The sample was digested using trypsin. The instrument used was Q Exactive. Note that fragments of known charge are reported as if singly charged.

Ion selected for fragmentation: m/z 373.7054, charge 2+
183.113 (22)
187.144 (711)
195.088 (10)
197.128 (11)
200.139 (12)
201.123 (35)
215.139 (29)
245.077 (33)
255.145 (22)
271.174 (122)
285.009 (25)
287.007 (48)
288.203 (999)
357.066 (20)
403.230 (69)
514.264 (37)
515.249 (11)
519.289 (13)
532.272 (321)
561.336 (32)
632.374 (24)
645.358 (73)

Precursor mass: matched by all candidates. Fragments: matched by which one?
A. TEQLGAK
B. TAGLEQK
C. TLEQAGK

Candidate C.

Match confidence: 0.95
Peak labels:
* 403.230 = y4
* 532.272 = y5
* 645.358 = y6
* 215.139 = b2
* 514.264 = y5-H2O
* 515.249 = y5-NH3
* 197.128 = b2-H2O
* 187.144 = a2